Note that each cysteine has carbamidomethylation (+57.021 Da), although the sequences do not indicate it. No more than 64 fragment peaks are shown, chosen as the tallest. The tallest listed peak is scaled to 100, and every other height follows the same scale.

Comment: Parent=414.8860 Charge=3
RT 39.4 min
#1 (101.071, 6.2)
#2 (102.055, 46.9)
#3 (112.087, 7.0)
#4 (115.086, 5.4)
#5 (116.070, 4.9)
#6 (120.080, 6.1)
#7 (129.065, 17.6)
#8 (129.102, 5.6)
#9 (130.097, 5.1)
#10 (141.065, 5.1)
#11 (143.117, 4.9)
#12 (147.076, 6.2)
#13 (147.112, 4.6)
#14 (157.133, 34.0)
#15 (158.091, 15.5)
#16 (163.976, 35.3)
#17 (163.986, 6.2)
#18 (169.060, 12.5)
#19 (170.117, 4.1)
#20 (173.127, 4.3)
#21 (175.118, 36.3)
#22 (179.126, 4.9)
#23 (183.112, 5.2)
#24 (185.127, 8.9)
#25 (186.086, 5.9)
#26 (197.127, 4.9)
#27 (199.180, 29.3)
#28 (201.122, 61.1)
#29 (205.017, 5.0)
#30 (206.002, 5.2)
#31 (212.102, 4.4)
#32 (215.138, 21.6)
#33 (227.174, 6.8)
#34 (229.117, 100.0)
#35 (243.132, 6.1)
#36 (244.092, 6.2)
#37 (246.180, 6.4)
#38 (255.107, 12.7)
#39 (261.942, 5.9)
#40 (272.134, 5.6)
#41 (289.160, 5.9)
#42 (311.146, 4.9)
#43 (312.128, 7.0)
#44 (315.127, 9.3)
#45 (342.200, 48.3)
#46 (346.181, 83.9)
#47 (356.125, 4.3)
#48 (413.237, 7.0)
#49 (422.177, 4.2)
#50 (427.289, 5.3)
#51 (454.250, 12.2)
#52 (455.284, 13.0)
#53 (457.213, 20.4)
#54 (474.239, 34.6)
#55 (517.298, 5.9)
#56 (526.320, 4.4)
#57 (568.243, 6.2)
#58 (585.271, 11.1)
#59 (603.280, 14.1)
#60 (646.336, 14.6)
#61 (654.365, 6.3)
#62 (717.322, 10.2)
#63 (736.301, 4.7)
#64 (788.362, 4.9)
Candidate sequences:
* VEIIANEQGNR, almost certain, 99%
Modifications: none; Molecular formula: C51H87N17O19; Calculated monoisotopic mass: 1241.6364 Da; Precursor error: -0.2 ppm; Explained intensity: 72%; Protein: Endoplasmic reticulum chaperone BIP (Bm13661, A0A0H5S5G0); Position in protein: 64-74; Order taken from the database: V1-E2
Fragment matches:
- 229.117: b2
- 346.181: y3
- 201.122: a2
- 342.200: b3
- 102.055: immonium E
- 175.118: y1
- 474.239: y4
- 157.133: internal-IA-CO
- 199.180: internal-II-CO
- 215.138: internal-EI-CO
- 457.213: y4-NH3
- 158.091: y1-NH3
- 603.280: y5
- 455.284: b4
- 585.271: y5-H2O
- 717.322: y6
- 315.127: internal-ANE
- 185.127: internal-IA
- 112.087: immonium R-NH3
- 227.174: internal-II
- 244.092: internal-NE
- 101.071: immonium Q
- 243.132: internal-EI
- 186.086: internal-AN
- 289.160: y2
- 272.134: y2-NH3
- 427.289: a4
- 788.362: y7
- 526.320: b5

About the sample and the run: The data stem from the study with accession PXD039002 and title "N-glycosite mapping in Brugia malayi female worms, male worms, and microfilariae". The sample analysed here came from Brugia malayi. Cleaved with trypsin. These are HCD spectra acquired on Q Exactive.